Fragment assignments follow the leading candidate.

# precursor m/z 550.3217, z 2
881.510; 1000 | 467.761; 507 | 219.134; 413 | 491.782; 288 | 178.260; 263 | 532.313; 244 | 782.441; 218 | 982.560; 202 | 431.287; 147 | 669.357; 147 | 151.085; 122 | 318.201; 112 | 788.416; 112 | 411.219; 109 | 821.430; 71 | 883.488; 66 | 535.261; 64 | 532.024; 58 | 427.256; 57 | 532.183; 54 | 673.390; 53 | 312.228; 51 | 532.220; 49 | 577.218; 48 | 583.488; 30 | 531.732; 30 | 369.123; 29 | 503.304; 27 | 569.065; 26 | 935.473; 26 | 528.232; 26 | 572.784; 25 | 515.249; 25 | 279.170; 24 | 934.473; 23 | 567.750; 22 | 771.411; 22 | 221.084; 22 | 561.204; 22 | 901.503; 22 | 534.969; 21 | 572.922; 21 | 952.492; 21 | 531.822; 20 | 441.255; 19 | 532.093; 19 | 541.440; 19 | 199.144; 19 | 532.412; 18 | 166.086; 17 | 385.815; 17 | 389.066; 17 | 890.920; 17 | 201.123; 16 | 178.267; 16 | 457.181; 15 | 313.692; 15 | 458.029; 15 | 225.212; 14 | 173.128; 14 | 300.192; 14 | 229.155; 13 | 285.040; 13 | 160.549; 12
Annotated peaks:
- y2 +TV, 219.13
- y3 +V, 318.20
- y4 +I, 431.29
- y7 +GGQ, 673.39
- y8 +D, 788.42
- y9 +L, 901.50
- b2 +VV, 199.14
- b3 +L, 312.23
- b4 +D, 427.26
- b7 +GGQ, 669.36
- b8 +I, 782.44
- b9 +V, 881.51
- b10 +T, 982.56
- y2-H2O, 201.12
- y3-H2O, 300.19
- y9-H2O, 883.49
What it could be:
#1 VVLDGGQIVTV (0.99)
PTMs: none | Chemical formula: C49H86N12O16 | Intensity explained: 50% | Bond coverage: 7 of 10 | From protein: Excitatory amino acid transporter 2 (SLC1A2, P43004) | Protein's organism: Homo sapiens | Residues the ladder does not order: G5-Q7

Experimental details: Sample from Homo sapiens. Protease: none. Fragmentation: CID; instrument: Orbitrap Fusion Lumos.